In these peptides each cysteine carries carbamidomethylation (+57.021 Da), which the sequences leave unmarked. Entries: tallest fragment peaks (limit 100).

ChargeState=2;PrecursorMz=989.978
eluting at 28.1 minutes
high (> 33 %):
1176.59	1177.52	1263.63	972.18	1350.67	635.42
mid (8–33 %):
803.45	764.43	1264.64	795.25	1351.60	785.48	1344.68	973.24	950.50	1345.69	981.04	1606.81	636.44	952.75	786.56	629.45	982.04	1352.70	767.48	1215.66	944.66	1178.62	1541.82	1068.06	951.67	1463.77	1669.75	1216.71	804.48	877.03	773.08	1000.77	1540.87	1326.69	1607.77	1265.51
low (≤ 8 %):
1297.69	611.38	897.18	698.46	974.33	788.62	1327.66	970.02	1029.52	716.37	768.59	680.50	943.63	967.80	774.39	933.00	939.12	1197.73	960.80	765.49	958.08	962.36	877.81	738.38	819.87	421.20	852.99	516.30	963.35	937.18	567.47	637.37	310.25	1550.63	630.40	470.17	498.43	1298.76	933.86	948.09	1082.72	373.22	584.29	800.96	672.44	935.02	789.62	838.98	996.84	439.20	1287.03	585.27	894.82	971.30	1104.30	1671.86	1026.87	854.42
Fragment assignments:
310.25 y2
439.20 y3
635.42 y5
764.43 y6
950.50 y8
1176.59 y10
1263.63 y11
1350.67 y12
1463.77 y13
877.03 y16 2+
516.30 b5
629.45 b6
716.37 b7
803.45 b8
1029.52 b10
1215.66 b12
1344.68 b13
1540.87 b15
1669.75 b16
421.20 y3-H2O
498.43 b5-H2O
611.38 b6-H2O
698.46 b7-H2O
785.48 b8-H2O
1197.73 b12-H2O
1326.69 b13-H2O
981.04 precursor-H2O 2+
630.40 b6 13C
636.44 y5 13C
765.49 y6 13C
786.56 b8-H2O 13C
804.48 b8 13C
951.67 y8 13C
1177.52 y10 13C
1216.71 b12 13C
1264.64 y11 13C
1327.66 b13-H2O 13C
1345.69 b13 13C
1351.60 y12 13C
1541.82 b15 13C
Match: ILDSSLSSPEGEEPVEYK
Certainty: 99%
Other possibilities: none found
PTMs: none | Calculated monoisotopic mass: 1977.9419 Da | From protein: Integrin subunit alpha 5 (ITGA5, A0A5F5PIJ7) | Species: Equus caballus | Neutral mass: 1977.941 Da

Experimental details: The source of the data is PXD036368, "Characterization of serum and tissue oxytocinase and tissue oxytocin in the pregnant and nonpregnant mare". The sample was prepared from Equus caballus. The study characterizes oxytocinase (LNPEP) and oxytocin (OXT) in mares across reproductive states and tissues. For LC-MS/MS, SDS-PAGE gel bands at the expected molecular weights of LNPEP (about 115-150 kDa) and OXT (about 10-17 kDa) were excised from equine tissue extracts to confirm protein identity. Proteins were proteolysed with trypsin. Mass spectrometer: Orbitrap Fusion. MS2 resolution: low (0.5 m/z tolerance).